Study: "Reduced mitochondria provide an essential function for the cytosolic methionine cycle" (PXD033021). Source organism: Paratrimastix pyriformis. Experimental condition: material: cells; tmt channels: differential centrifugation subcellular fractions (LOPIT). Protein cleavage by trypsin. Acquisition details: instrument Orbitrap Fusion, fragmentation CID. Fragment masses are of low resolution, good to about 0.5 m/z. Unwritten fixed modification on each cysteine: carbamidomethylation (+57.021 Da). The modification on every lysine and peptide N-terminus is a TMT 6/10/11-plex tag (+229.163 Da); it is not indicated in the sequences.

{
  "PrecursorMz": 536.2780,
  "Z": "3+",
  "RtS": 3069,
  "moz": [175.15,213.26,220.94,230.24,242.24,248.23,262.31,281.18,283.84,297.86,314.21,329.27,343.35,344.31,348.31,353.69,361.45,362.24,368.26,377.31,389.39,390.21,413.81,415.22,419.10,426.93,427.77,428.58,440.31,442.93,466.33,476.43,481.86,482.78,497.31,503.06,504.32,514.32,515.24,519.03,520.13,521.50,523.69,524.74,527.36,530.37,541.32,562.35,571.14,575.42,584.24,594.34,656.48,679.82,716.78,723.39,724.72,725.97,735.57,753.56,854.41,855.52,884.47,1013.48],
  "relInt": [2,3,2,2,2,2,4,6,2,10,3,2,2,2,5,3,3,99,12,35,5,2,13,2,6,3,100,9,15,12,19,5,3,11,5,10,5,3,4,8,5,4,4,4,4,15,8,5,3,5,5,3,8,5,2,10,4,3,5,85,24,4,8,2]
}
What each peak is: 175.15 (y1) | 343.35 (y3) | 440.31 (y4) | 541.32 (y5) | 656.48 (y6) | 753.56 (y7) | 377.31 (y7^2+) | 884.47 (y8) | 442.93 (y8^2+) | 1013.48 (y9) | 329.27 (b1) | 466.33 (b2) | 594.34 (b3) | 297.86 (b3^2+) | 723.39 (b4) | 362.24 (b4^2+) | 854.41 (b5) | 427.77 (b5^2+) | 476.43 (b6^2+) | 584.24 (b8^2+) | 368.26 (y7-H2O^2+) | 530.37 (precursor-H2O^3+) | 855.52 (b5 isotope)
Proposed sequence: VHQEMPDTPPAR
Estimated probability: 99%
Mods: only the fixed ones
Mass error: -0.9 ppm
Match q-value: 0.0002
Protein match: Ubiquitin-like domain-containing protein (PAPYR_3187, A0ABQ8UMZ7)
Organism: Paratrimastix pyriformis